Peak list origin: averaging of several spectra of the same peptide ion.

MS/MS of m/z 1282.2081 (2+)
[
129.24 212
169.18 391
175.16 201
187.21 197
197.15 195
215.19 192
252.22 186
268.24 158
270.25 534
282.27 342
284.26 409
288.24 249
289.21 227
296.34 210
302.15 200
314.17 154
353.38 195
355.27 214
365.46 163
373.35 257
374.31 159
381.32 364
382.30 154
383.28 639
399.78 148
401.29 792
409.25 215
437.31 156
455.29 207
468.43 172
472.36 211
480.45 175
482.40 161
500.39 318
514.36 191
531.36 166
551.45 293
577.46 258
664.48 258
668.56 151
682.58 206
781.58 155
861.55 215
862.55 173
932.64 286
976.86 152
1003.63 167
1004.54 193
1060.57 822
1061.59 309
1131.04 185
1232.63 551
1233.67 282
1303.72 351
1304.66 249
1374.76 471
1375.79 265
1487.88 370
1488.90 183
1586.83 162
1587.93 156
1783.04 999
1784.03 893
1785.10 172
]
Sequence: VSTLVPALPVVIAAGDGAASSGVIENR (0.99)
Mods: none
Formula: C112H191N31O37
Calculated monoisotopic mass: 2562.4017 Da
Intensity explained: 64%
Bonds covered: 18 of 26
Assigned peaks:
[
129.24 212 <unassigned>
169.18 391 <b2-H2O>
175.16 201 <y1>
187.21 197 <b2>
197.15 195 <unassigned>
215.19 192 <unassigned>
252.22 186 <unassigned>
268.24 158 <unassigned>
270.25 534 <b3-H2O>
282.27 342 <unassigned>
284.26 409 <unassigned>
288.24 249 <b3>
289.21 227 <y2>
296.34 210 <unassigned>
302.15 200 <unassigned>
314.17 154 <unassigned>
353.38 195 <unassigned>
355.27 214 <unassigned>
365.46 163 <unassigned>
373.35 257 <a4>
374.31 159 <unassigned>
381.32 364 <unassigned>
382.30 154 <unassigned>
383.28 639 <b4-H2O>
399.78 148 <unassigned>
401.29 792 <b4>
409.25 215 <unassigned>
437.31 156 <unassigned>
455.29 207 <unassigned>
468.43 172 <unassigned>
472.36 211 <a5>
480.45 175 <unassigned>
482.40 161 <b5-H2O>
500.39 318 <b5>
514.36 191 <y4-NH3>
531.36 166 <y4>
551.45 293 <unassigned>
577.46 258 <unassigned>
664.48 258 <unassigned>
668.56 151 <b7>
682.58 206 <unassigned>
781.58 155 <b8>
861.55 215 <y8>
862.55 173 <unassigned>
932.64 286 <y9>
976.86 152 <unassigned>
1003.63 167 <y10>
1004.54 193 <unassigned>
1060.57 822 <y11>
1061.59 309 <y11+i>
1131.04 185 <unassigned>
1232.63 551 <y13>
1233.67 282 <y13+i>
1303.72 351 <y14>
1304.66 249 <y14+i>
1374.76 471 <y15>
1375.79 265 <y15+i>
1487.88 370 <y16>
1488.90 183 <y16+i>
1586.83 162 <y17>
1587.93 156 <y17+i>
1783.04 999 <y19>
1784.03 893 <y19+i>
1785.10 172 <unassigned>
]

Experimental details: Sampled organism(s): Zea mays. Fragmentation method: HCD. Expect fragment mass errors of up to 0.5 m/z.